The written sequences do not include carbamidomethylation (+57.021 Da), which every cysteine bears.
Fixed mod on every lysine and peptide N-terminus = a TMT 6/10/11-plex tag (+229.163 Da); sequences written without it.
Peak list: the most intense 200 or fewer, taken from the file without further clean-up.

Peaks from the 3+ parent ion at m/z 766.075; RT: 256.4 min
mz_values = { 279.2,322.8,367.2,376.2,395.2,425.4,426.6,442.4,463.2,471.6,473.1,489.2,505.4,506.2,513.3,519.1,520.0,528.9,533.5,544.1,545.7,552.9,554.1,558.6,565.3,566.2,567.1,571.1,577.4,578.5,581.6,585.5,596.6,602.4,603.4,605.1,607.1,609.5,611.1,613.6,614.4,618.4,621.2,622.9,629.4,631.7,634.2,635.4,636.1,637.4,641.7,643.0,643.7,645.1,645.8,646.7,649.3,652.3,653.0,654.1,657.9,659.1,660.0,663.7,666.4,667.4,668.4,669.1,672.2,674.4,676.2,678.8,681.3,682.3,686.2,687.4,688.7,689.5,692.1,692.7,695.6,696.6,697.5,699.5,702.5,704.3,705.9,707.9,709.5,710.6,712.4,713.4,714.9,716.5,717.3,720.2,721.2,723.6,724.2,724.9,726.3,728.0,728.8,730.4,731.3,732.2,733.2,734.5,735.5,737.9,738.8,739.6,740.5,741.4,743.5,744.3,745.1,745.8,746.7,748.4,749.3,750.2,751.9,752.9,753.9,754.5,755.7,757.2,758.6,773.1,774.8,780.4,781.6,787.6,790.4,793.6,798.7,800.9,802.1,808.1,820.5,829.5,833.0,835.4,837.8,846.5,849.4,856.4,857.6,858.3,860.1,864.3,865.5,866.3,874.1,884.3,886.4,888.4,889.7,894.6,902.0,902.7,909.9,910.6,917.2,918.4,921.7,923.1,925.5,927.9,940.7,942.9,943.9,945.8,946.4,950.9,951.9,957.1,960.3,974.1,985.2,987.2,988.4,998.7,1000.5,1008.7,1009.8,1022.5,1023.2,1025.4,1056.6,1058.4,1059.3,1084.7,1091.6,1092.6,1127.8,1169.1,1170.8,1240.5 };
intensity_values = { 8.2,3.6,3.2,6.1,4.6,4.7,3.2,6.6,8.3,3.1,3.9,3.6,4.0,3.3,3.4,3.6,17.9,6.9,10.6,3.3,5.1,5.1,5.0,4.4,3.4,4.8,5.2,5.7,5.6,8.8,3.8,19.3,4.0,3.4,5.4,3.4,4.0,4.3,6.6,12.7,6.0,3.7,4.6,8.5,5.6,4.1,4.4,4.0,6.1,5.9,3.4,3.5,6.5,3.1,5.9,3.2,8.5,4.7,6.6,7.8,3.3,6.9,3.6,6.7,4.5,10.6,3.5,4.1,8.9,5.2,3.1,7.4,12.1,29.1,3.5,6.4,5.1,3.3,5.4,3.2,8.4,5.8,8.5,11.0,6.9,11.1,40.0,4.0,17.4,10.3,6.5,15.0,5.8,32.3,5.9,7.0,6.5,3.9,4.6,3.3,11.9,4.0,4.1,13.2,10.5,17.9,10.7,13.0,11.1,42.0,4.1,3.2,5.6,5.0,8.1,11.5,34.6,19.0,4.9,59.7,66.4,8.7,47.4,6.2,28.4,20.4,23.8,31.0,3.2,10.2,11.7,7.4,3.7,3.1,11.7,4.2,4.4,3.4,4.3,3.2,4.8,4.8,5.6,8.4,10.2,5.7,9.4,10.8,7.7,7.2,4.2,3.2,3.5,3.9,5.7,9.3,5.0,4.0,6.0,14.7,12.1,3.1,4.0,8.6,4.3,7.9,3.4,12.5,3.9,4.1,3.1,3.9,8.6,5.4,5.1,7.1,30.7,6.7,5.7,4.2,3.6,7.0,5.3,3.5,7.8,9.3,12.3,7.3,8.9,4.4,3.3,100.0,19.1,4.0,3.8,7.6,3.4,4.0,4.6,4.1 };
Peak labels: y3 = 395.2, b9^2 = 585.5, b11^2 = 716.5, b5 = 743.5, b12^2 = 773.1, b13^2 = 837.8, b6 = 856.4, y7 = 865.5, b14^2 = 902.0, b15^2 = 951.9, b16^2 = 1008.7, b8 = 1056.6, b17^2 = 1058.4
Top hit: EVEGVLSILDFLEEVNVY
Reliability: 85%
Competing matches: none
Modified residues: only the fixed ones; Chemical formula: C103[13C]4H167N20[15N]O34; Theoretical neutral mass: 2295.2089 Da; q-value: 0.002; Source protein: Long-chain fatty acid transport protein 5 (Slc27a5, Q9ES38); Residues whose order the peaks leave open: E1-V5, S7-I8, D10-F11

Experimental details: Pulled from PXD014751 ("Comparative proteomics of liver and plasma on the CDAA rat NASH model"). organism=Rattus norvegicus. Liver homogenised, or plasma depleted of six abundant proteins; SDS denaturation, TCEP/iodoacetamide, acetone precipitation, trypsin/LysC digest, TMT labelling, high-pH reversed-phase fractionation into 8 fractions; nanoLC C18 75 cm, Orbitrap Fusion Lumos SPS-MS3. Digestion protease: trypsin. Fragment spectra were generated by CID and measured on Orbitrap Fusion Lumos. Low-resolution MS/MS; allow 0.5 m/z on fragment masses.